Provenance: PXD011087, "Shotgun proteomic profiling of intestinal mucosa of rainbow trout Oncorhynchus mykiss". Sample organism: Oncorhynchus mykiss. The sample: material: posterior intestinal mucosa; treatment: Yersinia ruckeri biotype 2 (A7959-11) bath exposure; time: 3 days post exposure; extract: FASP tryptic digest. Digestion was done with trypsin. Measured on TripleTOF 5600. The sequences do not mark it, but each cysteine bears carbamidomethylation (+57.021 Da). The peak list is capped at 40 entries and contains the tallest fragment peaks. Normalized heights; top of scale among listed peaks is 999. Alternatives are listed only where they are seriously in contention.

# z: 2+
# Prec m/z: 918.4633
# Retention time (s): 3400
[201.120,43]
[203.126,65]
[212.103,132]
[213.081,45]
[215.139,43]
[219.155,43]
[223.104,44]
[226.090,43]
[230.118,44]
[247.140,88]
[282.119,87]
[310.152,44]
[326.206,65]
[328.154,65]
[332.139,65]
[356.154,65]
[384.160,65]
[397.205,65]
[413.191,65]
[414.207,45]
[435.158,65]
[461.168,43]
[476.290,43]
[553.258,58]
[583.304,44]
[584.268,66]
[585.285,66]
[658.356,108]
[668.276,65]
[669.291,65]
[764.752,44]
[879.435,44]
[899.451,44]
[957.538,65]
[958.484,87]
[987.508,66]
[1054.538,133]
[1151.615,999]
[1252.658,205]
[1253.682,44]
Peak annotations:
658.356  y5
1151.615  y10
1252.658  y11
584.268  b6
212.103  int PN
215.139  int LT
356.154  int GPNS
397.205  int PPTT
Suggested sequence: DGPNSLTPPPTTPEWVK, good, 90%
Mods: none; Share of listed intensity explained: 47%; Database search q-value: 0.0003; Stretches of unproven order: D1-L6, P8-T12, P13-K17